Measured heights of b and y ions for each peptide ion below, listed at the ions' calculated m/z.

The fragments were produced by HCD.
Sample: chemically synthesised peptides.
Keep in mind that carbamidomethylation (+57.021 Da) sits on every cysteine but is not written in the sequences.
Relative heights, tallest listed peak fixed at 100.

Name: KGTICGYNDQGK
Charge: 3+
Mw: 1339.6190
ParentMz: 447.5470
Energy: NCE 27
m/z,Int. (%),ion
147.113,6,y1
186.124,5,b2
204.134,15,y2
280.647,6,b5++
287.171,5,b3
309.157,3,b6++
332.193,18,y3
362.667,4,y6++
391.177,1,y7++
400.255,48,b4
447.220,44,y4
471.193,9,y8++
560.286,12,b5
561.263,100,y5
617.308,75,b6
724.326,18,y6
780.371,12,b7
781.348,49,y7
894.414,1,b8
941.378,2,y8
END

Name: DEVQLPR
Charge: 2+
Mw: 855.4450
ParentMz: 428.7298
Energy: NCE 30
m/z,Int. (%),ion
175.119,11,y1
245.077,82,b2
257.161,2,y4++
272.172,35,y2
306.695,5,y5++
344.145,6,b3
385.256,45,y3
513.314,100,y4
612.383,83,y5
END

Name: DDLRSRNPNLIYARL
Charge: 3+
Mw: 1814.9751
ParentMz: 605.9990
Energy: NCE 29
m/z,Int. (%),ion
429.215,50,b7++
522.303,100,y4
635.388,50,y5
END

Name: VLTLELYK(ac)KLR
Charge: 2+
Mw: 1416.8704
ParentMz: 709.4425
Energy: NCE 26
m/z,Int. (%),ion
175.119,12,y1
213.160,23,b2
288.203,10,y2
314.207,20,b3
416.298,9,y3
427.292,3,b4
496.300,6,y7++
552.842,20,y8++
556.334,10,b5
586.404,15,y4
603.366,100,y9++
659.908,34,y10++
669.418,4,b6
749.467,36,y5
832.482,2,b7
862.551,35,y6
991.594,46,y7
1002.587,2,b8
1104.678,20,y8
1130.682,2,b9
1205.725,44,y9
1243.766,6,b10
END